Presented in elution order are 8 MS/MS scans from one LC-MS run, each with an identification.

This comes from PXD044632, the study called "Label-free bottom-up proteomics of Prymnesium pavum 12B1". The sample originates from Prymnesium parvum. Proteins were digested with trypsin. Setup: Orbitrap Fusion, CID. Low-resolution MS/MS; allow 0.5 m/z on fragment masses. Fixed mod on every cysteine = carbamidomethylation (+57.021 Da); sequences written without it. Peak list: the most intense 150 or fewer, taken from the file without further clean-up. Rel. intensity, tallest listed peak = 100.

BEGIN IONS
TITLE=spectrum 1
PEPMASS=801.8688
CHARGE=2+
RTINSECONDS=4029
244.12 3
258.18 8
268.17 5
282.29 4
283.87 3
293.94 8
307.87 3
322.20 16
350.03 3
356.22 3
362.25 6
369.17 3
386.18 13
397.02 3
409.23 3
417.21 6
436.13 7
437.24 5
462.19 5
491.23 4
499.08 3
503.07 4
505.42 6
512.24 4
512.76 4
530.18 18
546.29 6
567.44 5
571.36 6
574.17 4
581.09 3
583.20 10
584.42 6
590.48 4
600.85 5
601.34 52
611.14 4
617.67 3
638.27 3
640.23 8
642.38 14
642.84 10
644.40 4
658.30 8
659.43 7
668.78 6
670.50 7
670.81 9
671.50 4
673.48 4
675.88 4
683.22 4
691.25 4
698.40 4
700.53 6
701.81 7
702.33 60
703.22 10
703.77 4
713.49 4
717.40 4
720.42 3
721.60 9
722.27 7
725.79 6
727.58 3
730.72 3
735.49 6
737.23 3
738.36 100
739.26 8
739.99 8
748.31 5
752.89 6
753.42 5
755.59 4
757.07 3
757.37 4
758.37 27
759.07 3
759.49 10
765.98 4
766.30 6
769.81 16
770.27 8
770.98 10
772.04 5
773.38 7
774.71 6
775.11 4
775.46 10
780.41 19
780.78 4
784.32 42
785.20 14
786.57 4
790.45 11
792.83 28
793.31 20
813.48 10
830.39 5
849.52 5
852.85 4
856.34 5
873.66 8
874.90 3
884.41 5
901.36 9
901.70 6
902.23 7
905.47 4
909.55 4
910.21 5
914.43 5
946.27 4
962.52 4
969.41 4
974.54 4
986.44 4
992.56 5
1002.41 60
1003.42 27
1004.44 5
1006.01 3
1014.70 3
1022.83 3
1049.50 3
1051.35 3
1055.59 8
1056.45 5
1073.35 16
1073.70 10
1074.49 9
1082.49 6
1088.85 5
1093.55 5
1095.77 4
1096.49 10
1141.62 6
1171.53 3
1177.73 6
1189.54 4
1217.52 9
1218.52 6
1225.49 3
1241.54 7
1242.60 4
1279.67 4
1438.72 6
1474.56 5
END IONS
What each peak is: 362.25 = y4+, 491.23 = y5+, 702.33 = y8+, 830.39 = y9+, 1002.41 = y11+, 1073.35 = y12+, 642.38 = y14++, 670.81 = y15++, 417.21 = b4+, 530.18 = b5+, 601.34 = b6+, 658.30 = b7+, 773.38 = b8+, 901.36 = b9+, 1055.59 = b11+, 1241.54 = b13+, 813.48 = y9-NH3+, 512.24 = b5-H2O+, 583.20 = b6-H2O+, 640.23 = b7-H2O+, 884.41 = b9-NH3+, 792.83 = precursor-H2O++, 703.22 = y8+ M+1, 1003.42 = y11+ M+1, 1242.60 = b13+ M+1
Top candidate: DFGPLAGDQPGGEGTGK 99%

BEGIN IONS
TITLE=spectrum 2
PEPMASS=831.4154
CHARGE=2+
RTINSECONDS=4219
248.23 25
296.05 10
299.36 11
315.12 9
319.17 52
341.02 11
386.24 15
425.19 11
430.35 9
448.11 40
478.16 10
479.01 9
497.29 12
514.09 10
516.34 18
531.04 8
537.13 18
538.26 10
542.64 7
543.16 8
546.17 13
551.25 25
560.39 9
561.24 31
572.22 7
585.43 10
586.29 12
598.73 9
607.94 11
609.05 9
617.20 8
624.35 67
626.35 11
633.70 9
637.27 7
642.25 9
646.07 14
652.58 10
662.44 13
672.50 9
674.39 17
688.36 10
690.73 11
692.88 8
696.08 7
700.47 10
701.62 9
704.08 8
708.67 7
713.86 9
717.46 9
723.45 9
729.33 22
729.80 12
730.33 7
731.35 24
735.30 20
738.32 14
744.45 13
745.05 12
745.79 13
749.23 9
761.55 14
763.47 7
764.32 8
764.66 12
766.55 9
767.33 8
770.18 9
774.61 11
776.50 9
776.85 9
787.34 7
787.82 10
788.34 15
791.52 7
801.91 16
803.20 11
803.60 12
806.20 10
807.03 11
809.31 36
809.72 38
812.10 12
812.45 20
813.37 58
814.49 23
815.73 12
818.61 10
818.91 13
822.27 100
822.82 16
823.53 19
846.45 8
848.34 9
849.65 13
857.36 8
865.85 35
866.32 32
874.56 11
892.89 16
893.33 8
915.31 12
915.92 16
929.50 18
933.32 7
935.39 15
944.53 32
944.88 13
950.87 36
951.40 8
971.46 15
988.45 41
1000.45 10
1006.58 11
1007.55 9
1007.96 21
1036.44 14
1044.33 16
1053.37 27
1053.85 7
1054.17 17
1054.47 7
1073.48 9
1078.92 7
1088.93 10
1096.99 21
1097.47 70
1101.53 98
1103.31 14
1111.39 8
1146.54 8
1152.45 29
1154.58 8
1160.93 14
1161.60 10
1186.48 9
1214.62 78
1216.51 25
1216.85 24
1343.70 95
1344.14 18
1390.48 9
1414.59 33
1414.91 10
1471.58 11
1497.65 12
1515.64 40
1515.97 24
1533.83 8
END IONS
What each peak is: 248.23 = y2+, 319.17 = y3+, 448.11 = y4+, 561.24 = y5+, 674.39 = y6+, 788.34 = y7+, 944.53 = y8+, 1146.54 = y10+, 624.35 = y11++, 516.34 = b5+, 988.45 = b9+, 1101.53 = b10+, 1214.62 = b11+, 1343.70 = b12+, 1414.59 = b13+, 1515.64 = b14+, 857.36 = b8-NH3+, 971.46 = b9-NH3+, 1497.65 = b14-H2O+, 822.27 = precursor-H2O++
Top candidate: [Formyl]-ATVDTSDRNILEATK 90%

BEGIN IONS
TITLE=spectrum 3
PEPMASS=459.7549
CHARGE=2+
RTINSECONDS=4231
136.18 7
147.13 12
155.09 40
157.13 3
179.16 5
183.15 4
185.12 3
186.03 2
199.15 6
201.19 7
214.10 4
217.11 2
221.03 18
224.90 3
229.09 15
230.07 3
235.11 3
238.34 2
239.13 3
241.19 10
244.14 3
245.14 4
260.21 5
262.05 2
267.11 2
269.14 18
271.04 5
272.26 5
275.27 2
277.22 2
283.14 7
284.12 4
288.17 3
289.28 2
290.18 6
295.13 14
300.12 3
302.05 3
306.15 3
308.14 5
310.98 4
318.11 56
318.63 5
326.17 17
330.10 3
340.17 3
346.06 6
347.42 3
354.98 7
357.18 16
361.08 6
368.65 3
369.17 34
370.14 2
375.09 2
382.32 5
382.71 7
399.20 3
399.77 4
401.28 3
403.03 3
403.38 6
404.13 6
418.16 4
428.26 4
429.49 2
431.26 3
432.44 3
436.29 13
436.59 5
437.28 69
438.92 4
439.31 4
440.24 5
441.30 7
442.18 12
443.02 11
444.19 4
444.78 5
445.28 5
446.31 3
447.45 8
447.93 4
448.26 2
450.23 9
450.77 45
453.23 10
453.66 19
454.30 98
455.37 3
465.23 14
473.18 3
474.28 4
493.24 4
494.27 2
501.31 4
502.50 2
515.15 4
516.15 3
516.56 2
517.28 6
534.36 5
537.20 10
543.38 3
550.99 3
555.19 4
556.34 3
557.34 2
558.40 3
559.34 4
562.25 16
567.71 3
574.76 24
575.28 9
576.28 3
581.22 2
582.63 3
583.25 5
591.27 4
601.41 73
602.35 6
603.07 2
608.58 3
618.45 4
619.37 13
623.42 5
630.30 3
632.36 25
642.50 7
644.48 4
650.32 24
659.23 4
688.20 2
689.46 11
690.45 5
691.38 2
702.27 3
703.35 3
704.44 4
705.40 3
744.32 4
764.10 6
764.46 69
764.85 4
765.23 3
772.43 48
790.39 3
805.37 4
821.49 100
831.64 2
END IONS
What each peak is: 147.13 = y1+, 260.21 = y2+, 357.18 = y3+, 454.30 = y4+, 601.41 = y5+, 764.46 = y6+, 821.49 = y7+, 155.09 = b2+, 318.11 = b3+, 465.23 = b4+, 562.25 = b5+, 772.43 = b7+, 436.29 = y4-H2O+, 300.12 = b3-H2O+, 290.18 = a3+, 437.28 = y4-NH3+ or a4+, 450.77 = precursor-H2O++, 136.18 = imm Y, 455.37 = y4+ M+1, 602.35 = y5+ M+1
Top candidate: PGYFPPLK 99%

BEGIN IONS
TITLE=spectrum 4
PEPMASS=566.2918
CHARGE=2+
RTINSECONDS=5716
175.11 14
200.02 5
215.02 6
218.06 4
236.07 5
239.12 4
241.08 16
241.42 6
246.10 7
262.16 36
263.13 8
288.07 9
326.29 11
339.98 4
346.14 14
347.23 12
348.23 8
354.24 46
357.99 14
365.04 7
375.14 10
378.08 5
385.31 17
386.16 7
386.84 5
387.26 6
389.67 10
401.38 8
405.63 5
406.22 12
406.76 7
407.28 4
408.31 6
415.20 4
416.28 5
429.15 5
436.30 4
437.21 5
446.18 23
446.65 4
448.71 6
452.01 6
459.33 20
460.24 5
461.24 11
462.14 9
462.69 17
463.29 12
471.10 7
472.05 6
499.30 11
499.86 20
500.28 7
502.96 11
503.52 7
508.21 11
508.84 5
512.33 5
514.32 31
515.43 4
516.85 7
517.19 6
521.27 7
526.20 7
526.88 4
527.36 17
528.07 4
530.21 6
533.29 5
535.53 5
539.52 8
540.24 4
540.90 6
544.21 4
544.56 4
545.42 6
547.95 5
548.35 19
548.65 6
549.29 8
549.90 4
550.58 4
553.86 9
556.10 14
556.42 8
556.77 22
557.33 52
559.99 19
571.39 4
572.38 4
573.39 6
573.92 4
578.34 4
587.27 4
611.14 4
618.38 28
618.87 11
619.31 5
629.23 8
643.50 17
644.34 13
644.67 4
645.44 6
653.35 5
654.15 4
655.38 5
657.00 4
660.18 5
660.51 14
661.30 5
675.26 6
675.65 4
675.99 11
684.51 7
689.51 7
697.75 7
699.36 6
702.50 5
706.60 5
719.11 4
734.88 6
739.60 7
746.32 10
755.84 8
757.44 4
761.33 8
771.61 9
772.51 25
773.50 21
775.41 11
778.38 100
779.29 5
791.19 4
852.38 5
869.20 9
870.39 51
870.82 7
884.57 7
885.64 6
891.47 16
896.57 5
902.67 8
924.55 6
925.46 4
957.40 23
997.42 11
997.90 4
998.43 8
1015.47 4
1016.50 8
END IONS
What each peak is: 175.11 = y1+, 262.16 = y2+, 375.14 = y3+, 618.38 = y5+, 778.38 = y6+, 389.67 = y6++, 891.47 = y7+, 446.18 = y7++, 502.96 = y8++, 241.08 = b2+, 354.24 = b3+, 514.32 = b4+, 629.23 = b5+, 757.44 = b6+, 870.39 = b7+, 957.40 = b8+, 761.33 = y6-NH3+, 326.29 = a3+, 557.33 = precursor-H2O++, 515.43 = b4+ M+1, 779.29 = y6+ M+1
Top candidate: [Formyl]-VLLCDQLSR 90%

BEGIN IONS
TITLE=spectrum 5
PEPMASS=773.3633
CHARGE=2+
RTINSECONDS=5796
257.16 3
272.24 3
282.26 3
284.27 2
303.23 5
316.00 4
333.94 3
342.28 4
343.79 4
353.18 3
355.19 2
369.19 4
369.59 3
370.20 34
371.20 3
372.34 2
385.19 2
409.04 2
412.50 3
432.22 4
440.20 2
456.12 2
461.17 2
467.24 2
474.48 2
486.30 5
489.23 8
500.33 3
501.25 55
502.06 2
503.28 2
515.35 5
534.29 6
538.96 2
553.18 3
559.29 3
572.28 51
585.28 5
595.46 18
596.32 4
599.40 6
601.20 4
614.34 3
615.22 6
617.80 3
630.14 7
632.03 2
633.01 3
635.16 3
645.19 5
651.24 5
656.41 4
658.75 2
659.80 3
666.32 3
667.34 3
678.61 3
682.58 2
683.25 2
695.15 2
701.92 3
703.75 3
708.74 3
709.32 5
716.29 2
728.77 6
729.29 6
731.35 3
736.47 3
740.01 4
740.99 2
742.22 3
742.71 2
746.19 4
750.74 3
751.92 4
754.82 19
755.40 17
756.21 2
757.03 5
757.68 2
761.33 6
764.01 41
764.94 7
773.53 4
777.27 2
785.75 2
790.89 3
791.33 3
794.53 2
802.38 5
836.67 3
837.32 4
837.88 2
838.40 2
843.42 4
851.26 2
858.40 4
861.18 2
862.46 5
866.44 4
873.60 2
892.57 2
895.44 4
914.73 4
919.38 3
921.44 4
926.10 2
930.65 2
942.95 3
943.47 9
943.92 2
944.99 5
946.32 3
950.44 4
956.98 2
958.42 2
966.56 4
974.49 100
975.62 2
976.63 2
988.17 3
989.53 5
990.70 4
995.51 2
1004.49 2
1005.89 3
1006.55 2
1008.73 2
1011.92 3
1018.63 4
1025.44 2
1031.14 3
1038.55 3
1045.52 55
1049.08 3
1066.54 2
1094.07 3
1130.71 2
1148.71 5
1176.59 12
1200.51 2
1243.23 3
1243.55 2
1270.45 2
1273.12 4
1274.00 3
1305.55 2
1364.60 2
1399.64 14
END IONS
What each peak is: 303.23 = y3+, 432.22 = y4+, 489.23 = y5+, 974.49 = y9+, 1045.52 = y10+, 1176.59 = y11+, 257.16 = b2+, 370.20 = b3+, 501.25 = b4+, 572.28 = b5+, 1243.55 = b11+, 1399.64 = b13+, 342.28 = a3+, 764.01 = precursor-H2O++, 371.20 = b3+ M+1, 502.06 = b4+ M+1, 975.62 = y9+ M+1
Top candidate: [Formyl]-EVIMAPDCIGEGVK 90%

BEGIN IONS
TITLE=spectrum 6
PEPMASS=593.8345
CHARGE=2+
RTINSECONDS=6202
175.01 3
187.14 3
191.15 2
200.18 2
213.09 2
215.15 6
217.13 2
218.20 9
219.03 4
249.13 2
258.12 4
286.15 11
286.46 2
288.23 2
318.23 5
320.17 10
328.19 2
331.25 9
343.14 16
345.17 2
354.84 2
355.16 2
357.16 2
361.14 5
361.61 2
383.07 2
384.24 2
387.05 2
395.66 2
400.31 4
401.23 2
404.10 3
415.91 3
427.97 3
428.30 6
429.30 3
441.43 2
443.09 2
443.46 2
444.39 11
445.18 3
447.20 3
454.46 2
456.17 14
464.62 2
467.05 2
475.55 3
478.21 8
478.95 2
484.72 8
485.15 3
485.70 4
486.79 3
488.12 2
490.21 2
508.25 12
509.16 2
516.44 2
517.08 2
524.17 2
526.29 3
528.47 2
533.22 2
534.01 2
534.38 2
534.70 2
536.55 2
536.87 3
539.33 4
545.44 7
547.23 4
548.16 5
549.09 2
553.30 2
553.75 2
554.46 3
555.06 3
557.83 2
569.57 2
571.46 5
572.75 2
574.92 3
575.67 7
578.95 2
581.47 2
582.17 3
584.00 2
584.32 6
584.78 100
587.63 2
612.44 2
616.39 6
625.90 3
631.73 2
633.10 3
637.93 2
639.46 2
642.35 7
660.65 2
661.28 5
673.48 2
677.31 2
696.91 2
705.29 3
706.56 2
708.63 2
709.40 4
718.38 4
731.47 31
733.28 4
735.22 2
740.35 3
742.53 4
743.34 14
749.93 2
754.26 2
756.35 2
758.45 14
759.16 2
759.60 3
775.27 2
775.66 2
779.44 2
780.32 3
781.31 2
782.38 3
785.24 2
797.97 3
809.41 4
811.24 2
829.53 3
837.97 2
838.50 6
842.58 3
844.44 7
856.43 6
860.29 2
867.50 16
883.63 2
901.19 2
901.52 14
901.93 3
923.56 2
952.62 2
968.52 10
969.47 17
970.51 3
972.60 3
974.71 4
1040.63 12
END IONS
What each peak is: 218.20 = y2+, 331.25 = y3+, 444.39 = y4+, 545.44 = y5+, 616.39 = y6+, 731.47 = y7+, 844.44 = y8+, 901.52 = y9+, 972.60 = y10+, 215.15 = b2+, 286.15 = b3+, 343.14 = b4+, 456.17 = b5+, 642.35 = b7+, 743.34 = b8+, 856.43 = b9+, 969.47 = b10+, 1040.63 = b11+, 200.18 = y2-H2O+, 838.50 = b9-H2O+, 187.14 = a2+, 258.12 = a3+, 428.30 = a5+, 584.78 = precursor-H2O++, 970.51 = b10+ M+1
Top candidate: [Formyl]-SVAGLDATILAK 90%

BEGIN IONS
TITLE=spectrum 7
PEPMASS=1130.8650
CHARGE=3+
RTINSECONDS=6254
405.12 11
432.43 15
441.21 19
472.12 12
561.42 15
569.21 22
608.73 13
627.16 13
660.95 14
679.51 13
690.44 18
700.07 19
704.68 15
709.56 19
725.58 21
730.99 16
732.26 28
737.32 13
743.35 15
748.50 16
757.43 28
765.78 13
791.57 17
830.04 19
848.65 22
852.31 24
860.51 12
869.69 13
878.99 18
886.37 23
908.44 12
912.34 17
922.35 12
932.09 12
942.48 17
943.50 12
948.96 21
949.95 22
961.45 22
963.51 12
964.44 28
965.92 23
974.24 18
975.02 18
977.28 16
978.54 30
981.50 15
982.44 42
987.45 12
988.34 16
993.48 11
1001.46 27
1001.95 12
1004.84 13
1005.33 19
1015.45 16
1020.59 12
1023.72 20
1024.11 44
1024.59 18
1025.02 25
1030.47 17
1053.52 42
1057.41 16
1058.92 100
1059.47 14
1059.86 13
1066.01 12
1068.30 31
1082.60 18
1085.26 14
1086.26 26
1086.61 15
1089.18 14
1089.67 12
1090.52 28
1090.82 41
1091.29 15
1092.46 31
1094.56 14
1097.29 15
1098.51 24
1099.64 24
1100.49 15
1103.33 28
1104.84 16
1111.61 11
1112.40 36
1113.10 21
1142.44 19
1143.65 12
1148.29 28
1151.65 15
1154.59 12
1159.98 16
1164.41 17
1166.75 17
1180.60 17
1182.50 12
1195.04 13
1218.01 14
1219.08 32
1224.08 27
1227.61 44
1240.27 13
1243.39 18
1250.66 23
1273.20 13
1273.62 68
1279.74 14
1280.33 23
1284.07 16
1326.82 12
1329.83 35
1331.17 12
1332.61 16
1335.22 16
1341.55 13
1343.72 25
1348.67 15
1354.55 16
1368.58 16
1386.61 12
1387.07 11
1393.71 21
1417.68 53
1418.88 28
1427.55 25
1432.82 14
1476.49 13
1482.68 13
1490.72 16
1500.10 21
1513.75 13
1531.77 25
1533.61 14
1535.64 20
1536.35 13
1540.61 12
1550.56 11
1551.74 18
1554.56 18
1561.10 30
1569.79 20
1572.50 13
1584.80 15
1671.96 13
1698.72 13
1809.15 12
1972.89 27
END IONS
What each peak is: 1090.52 = y9+, 1417.68 = y12+, 1058.92 = y18++, 1224.08 = y21++, 1329.83 = y24++, 1386.61 = y26++, 732.26 = b8+, 886.37 = b10+, 1142.44 = b13+, 1273.62 = b14+, 1569.79 = b17+, 1972.89 = b20+, 1086.26 = b22++, 1393.71 = b27++, 1418.88 = y12+ M+1
Top candidate: AAQPSYGGGPGAQMPAQQQFPTELM[Oxidation]LLQGDER isolated at M+1 90%

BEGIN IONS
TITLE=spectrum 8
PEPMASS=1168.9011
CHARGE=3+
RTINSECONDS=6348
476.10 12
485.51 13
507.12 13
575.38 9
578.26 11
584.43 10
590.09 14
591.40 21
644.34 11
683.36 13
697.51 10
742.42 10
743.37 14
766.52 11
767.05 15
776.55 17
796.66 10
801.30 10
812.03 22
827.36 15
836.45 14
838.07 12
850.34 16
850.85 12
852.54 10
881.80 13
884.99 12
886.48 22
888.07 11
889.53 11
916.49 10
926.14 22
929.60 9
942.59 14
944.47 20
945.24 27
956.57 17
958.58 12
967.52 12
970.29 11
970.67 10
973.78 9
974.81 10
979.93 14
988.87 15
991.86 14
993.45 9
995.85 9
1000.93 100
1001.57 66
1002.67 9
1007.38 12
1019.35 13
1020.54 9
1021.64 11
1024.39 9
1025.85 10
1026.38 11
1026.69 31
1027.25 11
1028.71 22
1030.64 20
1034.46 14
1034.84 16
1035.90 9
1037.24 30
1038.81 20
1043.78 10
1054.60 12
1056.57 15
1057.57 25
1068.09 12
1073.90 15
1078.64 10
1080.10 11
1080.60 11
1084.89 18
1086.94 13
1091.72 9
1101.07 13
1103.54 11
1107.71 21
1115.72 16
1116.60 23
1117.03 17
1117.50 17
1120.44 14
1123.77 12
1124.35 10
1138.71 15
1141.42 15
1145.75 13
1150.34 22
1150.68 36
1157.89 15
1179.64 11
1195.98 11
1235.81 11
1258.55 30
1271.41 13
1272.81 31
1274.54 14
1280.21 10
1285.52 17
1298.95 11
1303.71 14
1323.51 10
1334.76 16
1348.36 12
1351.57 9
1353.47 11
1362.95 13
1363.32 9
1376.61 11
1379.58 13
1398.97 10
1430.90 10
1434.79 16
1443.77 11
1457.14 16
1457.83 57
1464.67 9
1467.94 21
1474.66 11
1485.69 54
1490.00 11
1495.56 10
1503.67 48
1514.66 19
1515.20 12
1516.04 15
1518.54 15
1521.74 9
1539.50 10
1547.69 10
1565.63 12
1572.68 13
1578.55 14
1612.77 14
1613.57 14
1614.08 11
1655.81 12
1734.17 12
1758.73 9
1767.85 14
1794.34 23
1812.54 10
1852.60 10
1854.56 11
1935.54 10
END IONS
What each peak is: 944.47 = y9+, 1001.57 = y10+, 1115.72 = y11+, 888.07 = y17++, 1000.93 = y19++, 1101.07 = y21++, 1258.55 = y24++, 476.10 = b5+, 889.53 = b9+, 1303.71 = b13+, 1503.67 = b15+, 776.55 = y7+ or b8+, 1057.57 = y20++ or b11-H2O+, 1485.69 = b15-H2O+ or b30-H2O++, 1514.66 = y29++ or y15-NH3+, 1002.67 = y10+ M+1
Top candidate: FAADAATQIVSVESIPEGWMGLDNGPASTAEIQK isolated at M+1 90%